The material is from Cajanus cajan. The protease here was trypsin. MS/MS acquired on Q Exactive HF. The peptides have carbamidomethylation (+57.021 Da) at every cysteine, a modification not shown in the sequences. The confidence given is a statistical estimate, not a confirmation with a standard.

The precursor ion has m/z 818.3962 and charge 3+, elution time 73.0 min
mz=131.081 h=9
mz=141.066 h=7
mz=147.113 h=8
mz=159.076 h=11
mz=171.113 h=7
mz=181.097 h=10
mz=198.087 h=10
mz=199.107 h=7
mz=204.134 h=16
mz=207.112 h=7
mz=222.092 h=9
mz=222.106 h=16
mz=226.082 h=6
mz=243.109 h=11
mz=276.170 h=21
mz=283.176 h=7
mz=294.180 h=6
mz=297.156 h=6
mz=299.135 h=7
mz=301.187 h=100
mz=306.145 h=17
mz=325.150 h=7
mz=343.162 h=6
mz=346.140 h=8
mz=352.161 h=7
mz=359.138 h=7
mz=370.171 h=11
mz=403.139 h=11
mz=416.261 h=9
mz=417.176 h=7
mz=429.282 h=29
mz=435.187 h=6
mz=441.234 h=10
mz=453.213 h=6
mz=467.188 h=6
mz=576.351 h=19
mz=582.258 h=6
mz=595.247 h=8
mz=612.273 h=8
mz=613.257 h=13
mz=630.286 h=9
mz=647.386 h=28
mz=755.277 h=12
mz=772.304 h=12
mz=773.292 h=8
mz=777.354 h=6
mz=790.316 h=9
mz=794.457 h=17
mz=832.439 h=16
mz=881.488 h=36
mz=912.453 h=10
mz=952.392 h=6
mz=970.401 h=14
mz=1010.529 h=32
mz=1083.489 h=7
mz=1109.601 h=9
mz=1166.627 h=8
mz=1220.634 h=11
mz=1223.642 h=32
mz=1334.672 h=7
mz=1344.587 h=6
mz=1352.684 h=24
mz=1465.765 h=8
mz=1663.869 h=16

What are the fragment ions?
147.113 is y1+ | 204.134 is y2+ | 301.187 is y3+ | 429.282 is y4+ | 576.351 is y5+ | 647.386 is y6+ | 794.457 is y7+ | 881.488 is y8+ | 1010.529 is y9+ | 1109.601 is y10+ | 1166.627 is y11+ | 1223.642 is y12+ | 1352.684 is y13+ | 1465.765 is y14+ | 1663.869 is y16+ | 832.439 is y16++ | 912.453 is y17++ | 159.076 is b2+ | 630.286 is b7+ | 790.316 is b8+ | 1344.587 is b14+ | 283.176 is y3-H2O+ | 1334.672 is y13-H2O+ | 141.066 is b2-H2O+ | 198.087 is b3-H2O+ | 299.135 is b4-H2O+ | 370.171 is b5-H2O+ | 612.273 is b7-H2O+ | 613.257 is b7-NH3+ | 772.304 is b8-H2O+ | 773.292 is b8-NH3+ | 970.401 is b10-H2O+ | 1083.489 is b11-H2O+ | 131.081 is a2+ | 171.113 is internal PT-CO | 181.097 is internal PT-H2O | 199.107 is internal PT | 243.109 is internal NQ | 276.170 is internal FK | 306.145 is internal SFA | 343.162 is internal EGGV | 359.138 is internal CPT | 403.139 is internal NQC | 435.187 is internal ESFA | 441.234 is internal PTIE | 453.213 is internal SFAF

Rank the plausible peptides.
GTGTANQCPTIEGGVESFAFKPGK, probability 99%

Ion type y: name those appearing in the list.
y1, y2, y3, y4, y5, y6, y7, y8, y9, y10, y11, y12, y13, y14, y16 and y17.

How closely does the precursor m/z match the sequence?
With a calculated m/z of 818.3970, the error comes to -1.0 ppm.

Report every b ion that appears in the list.
b2, b7, b8 and b14.

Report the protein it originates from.
Oxygen-evolving enhancer protein 1, chloroplastic (KK1_012998, A0A151TI42), residues 103 to 126.